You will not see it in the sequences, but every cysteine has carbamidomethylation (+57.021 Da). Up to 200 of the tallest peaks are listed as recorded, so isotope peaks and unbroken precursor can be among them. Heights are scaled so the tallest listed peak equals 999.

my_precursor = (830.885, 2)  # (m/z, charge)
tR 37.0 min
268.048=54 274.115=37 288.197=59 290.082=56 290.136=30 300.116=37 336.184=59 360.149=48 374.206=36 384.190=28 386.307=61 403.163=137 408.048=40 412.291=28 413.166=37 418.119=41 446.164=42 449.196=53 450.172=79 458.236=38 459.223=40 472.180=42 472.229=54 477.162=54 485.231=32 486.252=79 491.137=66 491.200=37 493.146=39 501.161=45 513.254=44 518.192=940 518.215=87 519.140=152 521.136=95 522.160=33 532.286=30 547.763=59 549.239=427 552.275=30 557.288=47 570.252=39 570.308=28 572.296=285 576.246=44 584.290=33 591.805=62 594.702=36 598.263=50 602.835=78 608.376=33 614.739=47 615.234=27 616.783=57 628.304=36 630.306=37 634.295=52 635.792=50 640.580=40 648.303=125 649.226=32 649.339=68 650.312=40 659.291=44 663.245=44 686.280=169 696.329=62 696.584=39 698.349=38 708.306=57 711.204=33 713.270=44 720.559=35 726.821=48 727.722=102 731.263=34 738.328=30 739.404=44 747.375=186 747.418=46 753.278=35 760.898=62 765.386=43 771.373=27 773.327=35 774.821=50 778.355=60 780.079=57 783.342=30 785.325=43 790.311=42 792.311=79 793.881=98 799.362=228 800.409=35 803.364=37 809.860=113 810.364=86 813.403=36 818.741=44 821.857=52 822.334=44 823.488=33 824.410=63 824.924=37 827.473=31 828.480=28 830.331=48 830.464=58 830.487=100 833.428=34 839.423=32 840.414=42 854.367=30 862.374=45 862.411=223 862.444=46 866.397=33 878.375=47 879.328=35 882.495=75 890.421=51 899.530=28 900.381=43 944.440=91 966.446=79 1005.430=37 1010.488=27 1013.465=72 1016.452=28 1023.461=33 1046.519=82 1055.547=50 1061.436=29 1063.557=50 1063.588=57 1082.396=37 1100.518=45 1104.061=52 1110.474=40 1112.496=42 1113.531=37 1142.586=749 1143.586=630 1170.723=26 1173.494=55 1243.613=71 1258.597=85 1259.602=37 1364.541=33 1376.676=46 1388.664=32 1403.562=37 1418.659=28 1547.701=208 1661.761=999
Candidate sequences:
1. LCEDPALDVVVCDR (confidence 0.99)
Elemental formula: C68H113N19O25S2; Intensity explained: 28%; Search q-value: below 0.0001; Source protein: ADP-L-glycero-D-manno-heptose-6-epimerase (hldD, A0A0H3C831)
Matched peaks: b3 at 403.16; internal EDPA at 413.17; y3 at 450.17; b4 at 518.19; y4 at 549.24; y10²⁺ at 572.30; y5-H2O at 630.31; y5 at 648.30; b6 at 686.28; y6 at 747.38; b7 at 799.36; y7 at 862.41; b9 at 1013.47; y9 at 1046.52; y11 at 1258.60; y11 M+1 at 1259.60; y13 at 1547.70

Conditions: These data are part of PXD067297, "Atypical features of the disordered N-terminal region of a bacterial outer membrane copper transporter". Biological source: Caulobacter vibrioides NA1000. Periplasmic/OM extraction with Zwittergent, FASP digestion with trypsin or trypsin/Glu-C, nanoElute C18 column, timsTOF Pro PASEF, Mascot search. The sample: strain: NA1000; medium: PYE. For digestion, trypsin was used. The mass spectrometer was timsTOF Pro.